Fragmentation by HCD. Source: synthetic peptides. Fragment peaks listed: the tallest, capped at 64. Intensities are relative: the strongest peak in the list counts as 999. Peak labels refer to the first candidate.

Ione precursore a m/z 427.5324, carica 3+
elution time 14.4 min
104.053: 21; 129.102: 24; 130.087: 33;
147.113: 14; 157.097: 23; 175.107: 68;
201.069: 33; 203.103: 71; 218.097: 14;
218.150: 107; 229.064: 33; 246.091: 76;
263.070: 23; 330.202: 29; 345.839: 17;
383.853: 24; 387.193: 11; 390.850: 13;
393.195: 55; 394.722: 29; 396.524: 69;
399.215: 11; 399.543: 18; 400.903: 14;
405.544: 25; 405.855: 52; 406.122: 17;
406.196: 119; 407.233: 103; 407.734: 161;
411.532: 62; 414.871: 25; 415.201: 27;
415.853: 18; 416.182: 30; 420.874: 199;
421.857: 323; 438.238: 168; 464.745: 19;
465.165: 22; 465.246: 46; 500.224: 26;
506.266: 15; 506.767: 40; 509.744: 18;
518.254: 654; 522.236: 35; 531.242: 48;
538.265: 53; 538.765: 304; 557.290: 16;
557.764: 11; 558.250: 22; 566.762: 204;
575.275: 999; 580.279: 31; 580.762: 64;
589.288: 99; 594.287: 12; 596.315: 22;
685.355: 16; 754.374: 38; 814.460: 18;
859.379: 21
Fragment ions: 330.202: y5²⁺, 394.722: y6²⁺, 438.238: y7²⁺, 518.254: y8²⁺, 345.839: y8³⁺, 575.275: y9²⁺, 383.853: y9³⁺, 246.091: b2, 406.122: b3, 509.744: y8-NH3²⁺, 566.762: y9-NH3²⁺, 229.064: b2-NH3, 218.097: a2, 421.857: parent-NH3³⁺, 104.053: imm. M
Rank 1: MNC(cam)SESQRLR
Confidence in the match: high
Close rivals: none close
Chemical formula: C48H85N19O18S2 | Monoisotopic mass: 1279.5761 Da | Mass error: -0.6 ppm | Explained intensity: 52% | Bonds covered: 5 of 9 | Neutral mass: 1279.575 Da | Residues the ladder does not order: S6-R10